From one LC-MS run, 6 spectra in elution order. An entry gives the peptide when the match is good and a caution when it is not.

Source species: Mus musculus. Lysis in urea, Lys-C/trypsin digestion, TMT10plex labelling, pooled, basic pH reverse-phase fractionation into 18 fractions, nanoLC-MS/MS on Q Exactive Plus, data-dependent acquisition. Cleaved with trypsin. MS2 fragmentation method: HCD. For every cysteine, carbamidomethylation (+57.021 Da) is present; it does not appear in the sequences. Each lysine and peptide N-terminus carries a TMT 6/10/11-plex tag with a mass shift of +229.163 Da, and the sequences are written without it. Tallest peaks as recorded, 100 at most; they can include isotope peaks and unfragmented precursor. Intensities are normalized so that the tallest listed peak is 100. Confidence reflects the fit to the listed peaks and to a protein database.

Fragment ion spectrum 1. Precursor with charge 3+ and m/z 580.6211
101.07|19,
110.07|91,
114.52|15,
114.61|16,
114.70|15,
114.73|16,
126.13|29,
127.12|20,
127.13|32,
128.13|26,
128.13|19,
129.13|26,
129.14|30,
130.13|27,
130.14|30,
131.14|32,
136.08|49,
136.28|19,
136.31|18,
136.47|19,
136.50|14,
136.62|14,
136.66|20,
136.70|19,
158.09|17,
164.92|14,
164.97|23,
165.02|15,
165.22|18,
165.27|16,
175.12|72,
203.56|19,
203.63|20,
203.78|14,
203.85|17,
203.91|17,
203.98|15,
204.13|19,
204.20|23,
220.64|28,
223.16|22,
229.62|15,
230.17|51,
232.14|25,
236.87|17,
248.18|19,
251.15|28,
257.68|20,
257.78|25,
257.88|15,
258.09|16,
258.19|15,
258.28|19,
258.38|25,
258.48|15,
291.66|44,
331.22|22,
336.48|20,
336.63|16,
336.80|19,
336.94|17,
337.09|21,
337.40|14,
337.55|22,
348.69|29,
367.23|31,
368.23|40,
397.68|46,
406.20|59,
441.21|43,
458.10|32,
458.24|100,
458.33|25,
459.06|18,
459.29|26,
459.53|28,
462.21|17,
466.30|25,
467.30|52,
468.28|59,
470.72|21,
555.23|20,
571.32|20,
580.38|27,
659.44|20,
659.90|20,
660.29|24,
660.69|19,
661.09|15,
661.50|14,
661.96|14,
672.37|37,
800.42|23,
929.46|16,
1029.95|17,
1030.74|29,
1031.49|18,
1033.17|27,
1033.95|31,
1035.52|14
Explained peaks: 175.12 y1 +R, 458.24 y4 +PGE, 229.62 y4++, 571.32 y5 +L, 672.37 y6 +T, 800.42 y7 +Q, 929.46 y8 +E, 331.22 b1 +T, 468.28 b2 +H, 291.66 b3++ +N, 348.69 b4++ +N, 406.20 b5++ +D, 470.72 b6++ +E, 158.09 y1-NH3, 441.21 y4-NH3, 397.68 b5-NH3++, 462.21 b6-NH3++, 101.07 imm(Q), 110.07 imm(H), 230.17 whole tag, 126.13 reporter ion, 127.12 reporter ion, 127.13 reporter ion, 128.13 reporter ion, 128.13 reporter ion, 129.13 reporter ion, 129.14 reporter ion, 130.13 reporter ion, 130.14 reporter ion, 131.14 reporter ion
Top candidate: THNNDEQTLPGER - confident, 99%
Cleavages seen: 10 of 12
Organism: Mus musculus

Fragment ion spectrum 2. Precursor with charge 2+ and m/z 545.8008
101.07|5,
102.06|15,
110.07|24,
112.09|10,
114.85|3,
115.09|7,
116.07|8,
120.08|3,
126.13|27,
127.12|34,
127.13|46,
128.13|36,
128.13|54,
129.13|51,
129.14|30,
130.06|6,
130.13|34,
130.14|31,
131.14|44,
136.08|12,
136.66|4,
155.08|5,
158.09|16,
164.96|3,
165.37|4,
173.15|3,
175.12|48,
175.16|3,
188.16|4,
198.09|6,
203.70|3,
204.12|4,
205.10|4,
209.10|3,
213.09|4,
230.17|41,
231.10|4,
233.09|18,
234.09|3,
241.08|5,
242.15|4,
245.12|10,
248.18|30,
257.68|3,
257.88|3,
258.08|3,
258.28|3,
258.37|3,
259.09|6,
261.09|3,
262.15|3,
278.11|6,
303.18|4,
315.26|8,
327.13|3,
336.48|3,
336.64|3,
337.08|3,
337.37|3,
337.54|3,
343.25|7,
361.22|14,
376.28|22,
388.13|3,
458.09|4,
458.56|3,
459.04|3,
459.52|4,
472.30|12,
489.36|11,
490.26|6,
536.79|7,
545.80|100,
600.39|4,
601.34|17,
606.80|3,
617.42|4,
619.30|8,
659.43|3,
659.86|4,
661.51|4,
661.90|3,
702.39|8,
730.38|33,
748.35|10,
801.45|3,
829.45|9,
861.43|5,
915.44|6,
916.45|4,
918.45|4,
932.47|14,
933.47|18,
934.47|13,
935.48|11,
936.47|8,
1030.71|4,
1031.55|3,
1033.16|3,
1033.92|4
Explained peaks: 175.12 y1 +R, 262.15 y2 +S, 361.22 y3 +V, 490.26 y4 +E, 619.30 y5 +E, 748.35 y6 +E, 343.25 b1 +L, 472.30 b2 +E, 601.34 b3 +E, 730.38 b4 +E, 829.45 b5 +V, 158.09 y1-NH3, 245.12 y2-NH3, 315.26 a1, 702.39 a4, 801.45 a5, 536.79 parent-H2O++, 545.80 parent++, 388.13 int. EEE, 102.06 imm(E), 112.09 imm(R-NH3), 230.17 whole tag, 126.13 reporter ion, 127.12 reporter ion, 127.13 reporter ion, 128.13 reporter ion, 128.13 reporter ion, 129.13 reporter ion, 129.14 reporter ion, 130.13 reporter ion, 130.14 reporter ion, 131.14 reporter ion
Top candidate: LEEEVSR - confident, 99%
Cleavages seen: 6 of 6
Organism: Mus musculus

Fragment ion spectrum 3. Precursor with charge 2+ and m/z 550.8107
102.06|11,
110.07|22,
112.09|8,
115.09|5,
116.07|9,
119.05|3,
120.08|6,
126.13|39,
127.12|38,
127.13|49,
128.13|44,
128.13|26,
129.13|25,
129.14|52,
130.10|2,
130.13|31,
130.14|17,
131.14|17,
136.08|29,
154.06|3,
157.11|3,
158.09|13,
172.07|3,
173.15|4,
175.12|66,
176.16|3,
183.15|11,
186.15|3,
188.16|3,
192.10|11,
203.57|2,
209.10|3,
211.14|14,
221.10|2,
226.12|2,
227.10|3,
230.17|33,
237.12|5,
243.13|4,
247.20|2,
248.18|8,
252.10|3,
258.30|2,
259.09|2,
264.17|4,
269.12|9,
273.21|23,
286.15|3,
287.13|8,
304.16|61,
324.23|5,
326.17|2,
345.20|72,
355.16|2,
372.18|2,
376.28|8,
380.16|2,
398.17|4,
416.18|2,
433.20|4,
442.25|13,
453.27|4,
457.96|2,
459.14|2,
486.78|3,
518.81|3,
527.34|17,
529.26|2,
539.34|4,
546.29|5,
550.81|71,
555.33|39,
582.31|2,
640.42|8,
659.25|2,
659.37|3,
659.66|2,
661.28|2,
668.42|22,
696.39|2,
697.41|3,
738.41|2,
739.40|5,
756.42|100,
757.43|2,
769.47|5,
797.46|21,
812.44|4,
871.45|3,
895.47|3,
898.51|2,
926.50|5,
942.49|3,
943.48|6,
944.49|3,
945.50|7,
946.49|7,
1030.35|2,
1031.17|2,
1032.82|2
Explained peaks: 175.12 y1 +R, 304.16 y2 +E, 546.29 y4 +EL, 659.37 y5 +L, 756.42 y6 +P, 345.20 b1 +D, 442.25 b2 +P, 555.33 b3 +L, 797.46 b5 +EL, 926.50 b6 +E, 157.11 y1-H2O, 158.09 y1-NH3, 286.15 y2-H2O, 287.13 y2-NH3, 529.26 y4-NH3, 738.41 y6-H2O, 739.40 y6-NH3, 527.34 a3, 769.47 a5, 898.51 a6, 550.81 parent++, 183.15 int. PL-CO, 211.14 int. PL, 243.13 int. LE, 372.18 int. ELE, 453.27 int. PLEL, 582.31 int. PLELE, 102.06 imm(E), 112.09 imm(R-NH3), 230.17 whole tag, 126.13 reporter ion, 127.12 reporter ion, 127.13 reporter ion, 128.13 reporter ion, 128.13 reporter ion, 129.13 reporter ion, 129.14 reporter ion, 130.13 reporter ion, 130.14 reporter ion, 131.14 reporter ion, 757.43 y6 isotope
Top candidate: DPLELER - unlikely, 20%; else DLPLEER - unlikely, 15%

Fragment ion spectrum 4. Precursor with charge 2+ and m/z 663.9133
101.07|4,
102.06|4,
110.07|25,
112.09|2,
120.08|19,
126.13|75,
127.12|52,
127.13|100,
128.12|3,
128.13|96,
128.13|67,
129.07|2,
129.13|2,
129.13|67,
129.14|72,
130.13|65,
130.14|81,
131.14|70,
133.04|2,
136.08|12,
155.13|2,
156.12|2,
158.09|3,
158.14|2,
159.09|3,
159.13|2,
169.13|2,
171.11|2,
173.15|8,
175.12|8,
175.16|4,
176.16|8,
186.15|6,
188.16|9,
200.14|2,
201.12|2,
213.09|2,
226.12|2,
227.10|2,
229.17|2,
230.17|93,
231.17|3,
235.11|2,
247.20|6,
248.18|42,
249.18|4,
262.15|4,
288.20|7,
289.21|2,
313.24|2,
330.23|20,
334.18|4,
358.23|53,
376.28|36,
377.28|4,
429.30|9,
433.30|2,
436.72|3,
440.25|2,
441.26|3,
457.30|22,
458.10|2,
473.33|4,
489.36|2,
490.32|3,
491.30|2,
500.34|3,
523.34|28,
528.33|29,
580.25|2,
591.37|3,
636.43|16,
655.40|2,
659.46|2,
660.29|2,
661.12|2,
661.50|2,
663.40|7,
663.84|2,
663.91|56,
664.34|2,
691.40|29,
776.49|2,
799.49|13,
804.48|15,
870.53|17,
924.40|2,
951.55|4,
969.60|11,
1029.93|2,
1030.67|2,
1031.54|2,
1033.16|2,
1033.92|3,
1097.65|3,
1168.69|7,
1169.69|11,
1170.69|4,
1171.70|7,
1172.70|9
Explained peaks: 376.28 y1 +K, 523.34 y2 +F, 636.43 y3 +I, 799.49 y4 +Y, 870.53 y5 +A, 969.60 y6 +V, 358.23 b1 +Q, 457.30 b2 +V, 528.33 b3 +A, 691.40 b4 +Y, 804.48 b5 +I, 951.55 b6 +F, 330.23 a1, 429.30 a2, 500.34 a3, 663.40 a4, 776.49 a5, 655.40 parent-NH3++, 663.91 parent++, 171.11 int. VA, 235.11 int. AY, 334.18 int. VAY, 101.07 imm(Q), 120.08 imm(F), 136.08 imm(Y), 230.17 whole tag, 126.13 reporter ion, 127.12 reporter ion, 127.13 reporter ion, 128.12 reporter ion, 128.13 reporter ion, 128.13 reporter ion, 129.13 reporter ion, 129.13 reporter ion, 129.14 reporter ion, 130.13 reporter ion, 130.14 reporter ion, 131.14 reporter ion, 231.17 whole tag isotope, 377.28 y1 isotope
Top candidate: QVAYIFK - confident, 99%
Cleavages seen: 6 of 6
Organism: Mus musculus

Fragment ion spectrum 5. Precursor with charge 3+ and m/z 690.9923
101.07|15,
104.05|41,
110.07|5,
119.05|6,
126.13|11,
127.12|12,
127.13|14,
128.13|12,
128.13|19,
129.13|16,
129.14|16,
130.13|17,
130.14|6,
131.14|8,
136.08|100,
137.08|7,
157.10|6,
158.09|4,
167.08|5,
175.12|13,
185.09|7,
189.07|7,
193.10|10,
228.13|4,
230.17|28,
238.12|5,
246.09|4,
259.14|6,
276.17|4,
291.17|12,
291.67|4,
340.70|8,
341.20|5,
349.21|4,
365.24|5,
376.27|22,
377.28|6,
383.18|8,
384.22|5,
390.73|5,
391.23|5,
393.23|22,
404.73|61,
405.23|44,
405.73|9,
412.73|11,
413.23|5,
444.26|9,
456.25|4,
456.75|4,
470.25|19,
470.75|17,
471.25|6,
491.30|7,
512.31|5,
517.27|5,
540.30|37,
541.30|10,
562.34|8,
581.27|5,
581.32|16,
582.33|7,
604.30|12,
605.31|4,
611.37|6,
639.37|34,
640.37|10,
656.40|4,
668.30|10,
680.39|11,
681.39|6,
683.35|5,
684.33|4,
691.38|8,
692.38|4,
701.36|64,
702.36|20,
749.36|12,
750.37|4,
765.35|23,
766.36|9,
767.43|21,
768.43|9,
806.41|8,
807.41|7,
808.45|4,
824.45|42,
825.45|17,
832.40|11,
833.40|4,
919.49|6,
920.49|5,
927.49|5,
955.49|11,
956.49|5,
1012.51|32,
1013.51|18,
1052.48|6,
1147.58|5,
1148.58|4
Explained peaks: 175.12 y1 +R, 276.17 y2 +T, 581.27 y5 +ASM[Oxidation], 668.30 y6 +S, 765.35 y7 +P, 383.18 y7++, 393.23 b1 +Y, 540.30 b2 +F, 639.37 b3 +V, 767.43 b4 +Q, 824.45 b5 +G, 955.49 b6 +M, 1012.51 b7 +G, 158.09 y1-NH3, 259.14 y2-NH3, 517.27 y5-CH4SO, 604.30 y6-CH4SO, 701.36 y7-CH4SO, 832.40 y8-CH4SO, 1052.48 y10-CH4SO, 365.24 a1, 512.31 a2, 611.37 a3, 927.49 a6, 157.10 int. PS-CO, 167.08 int. PS-H2O, 185.09 int. PS, 189.07 int. GM, 228.13 int. VQ, 246.09 int. GMG, 101.07 imm(Q), 104.05 imm(M), 136.08 imm(Y), 230.17 whole tag, 126.13 reporter ion, 127.12 reporter ion, 127.13 reporter ion, 128.13 reporter ion, 128.13 reporter ion, 129.13 reporter ion, 129.14 reporter ion, 130.13 reporter ion, 130.14 reporter ion, 131.14 reporter ion, 137.08 imm(Y) isotope, 541.30 b2 isotope, 605.31 y6-CH4SO isotope, 640.37 b3 isotope, 702.36 y7-CH4SO isotope, 766.36 y7 isotope, 768.43 b4 isotope, 825.45 b5 isotope, 833.40 y8-CH4SO isotope, 956.49 b6 isotope, 1013.51 b7 isotope
Top candidate: YFVQGMGYMPSASM[Oxidation]TR - confident, 99%
Cleavages seen: 12 of 15
Organism: Mus musculus

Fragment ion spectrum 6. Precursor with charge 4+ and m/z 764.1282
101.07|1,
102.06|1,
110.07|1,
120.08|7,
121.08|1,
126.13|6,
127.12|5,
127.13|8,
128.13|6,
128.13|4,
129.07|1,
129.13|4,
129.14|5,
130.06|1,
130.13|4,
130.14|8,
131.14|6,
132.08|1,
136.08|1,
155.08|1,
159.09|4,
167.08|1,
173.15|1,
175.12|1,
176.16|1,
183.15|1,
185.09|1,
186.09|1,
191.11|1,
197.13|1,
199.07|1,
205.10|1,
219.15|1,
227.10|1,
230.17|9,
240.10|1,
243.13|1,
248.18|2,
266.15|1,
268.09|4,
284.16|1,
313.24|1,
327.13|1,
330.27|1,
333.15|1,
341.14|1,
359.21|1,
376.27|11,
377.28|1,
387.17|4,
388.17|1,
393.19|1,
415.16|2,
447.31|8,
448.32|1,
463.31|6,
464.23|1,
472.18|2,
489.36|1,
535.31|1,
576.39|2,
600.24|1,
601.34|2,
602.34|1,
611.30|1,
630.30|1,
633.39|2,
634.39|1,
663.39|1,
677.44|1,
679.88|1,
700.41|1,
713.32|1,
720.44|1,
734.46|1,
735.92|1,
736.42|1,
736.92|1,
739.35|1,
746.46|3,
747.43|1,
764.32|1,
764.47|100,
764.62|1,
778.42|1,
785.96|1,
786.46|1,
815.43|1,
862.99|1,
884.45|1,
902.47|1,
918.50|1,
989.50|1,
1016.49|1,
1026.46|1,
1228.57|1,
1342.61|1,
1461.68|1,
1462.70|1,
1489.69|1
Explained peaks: 175.12 y1 +R, 393.19 y3 +SM, 464.23 y4 +A, 611.30 y5 +F, 739.35 y6 +Q, 1026.46 y9 +GTE, 359.21 b1 +E, 601.34 b3 +IE, 700.41 b4 +V, 815.43 b5 +D, 902.47 b6 +S, 989.50 b7 +S, 884.45 b6-H2O, 101.07 imm(Q), 102.06 imm(E), 120.08 imm(F), 230.17 whole tag, 126.13 reporter ion, 127.12 reporter ion, 127.13 reporter ion, 128.13 reporter ion, 128.13 reporter ion, 129.13 reporter ion, 129.14 reporter ion, 130.13 reporter ion, 130.14 reporter ion, 131.14 reporter ion, 121.08 imm(F) isotope, 602.34 b3 isotope
Top candidate: EIEVDSSPSVLEILDTAGTEQFASMR - probable, 90%
Cleavages seen: 12 of 25